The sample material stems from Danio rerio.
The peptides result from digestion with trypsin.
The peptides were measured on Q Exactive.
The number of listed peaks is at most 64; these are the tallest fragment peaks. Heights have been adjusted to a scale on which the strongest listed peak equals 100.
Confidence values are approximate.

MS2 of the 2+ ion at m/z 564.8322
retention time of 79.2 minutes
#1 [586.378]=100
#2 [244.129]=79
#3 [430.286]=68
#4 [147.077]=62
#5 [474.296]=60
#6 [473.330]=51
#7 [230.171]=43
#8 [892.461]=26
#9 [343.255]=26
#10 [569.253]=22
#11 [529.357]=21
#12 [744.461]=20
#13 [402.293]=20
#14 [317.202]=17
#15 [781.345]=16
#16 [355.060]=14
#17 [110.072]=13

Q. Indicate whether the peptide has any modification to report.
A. Affirmative: a TMT 6/10/11-plex tag on the N-terminus.

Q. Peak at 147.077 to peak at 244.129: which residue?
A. The difference is 97.052, which corresponds to proline (P), residue mass 97.053.

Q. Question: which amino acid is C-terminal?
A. That is glutamine (Q).

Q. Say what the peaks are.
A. y1+ +Q at 147.077; y2+ +P at 244.129; b1+ +(tmt)-S at 317.202; b2+ +I at 430.286; b3+ +V at 529.357; b4+ +G at 586.378; a2+ at 402.293; intact tag at 230.171

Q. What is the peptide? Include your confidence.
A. (tmt)-SIVGWIPQ, probability 0.99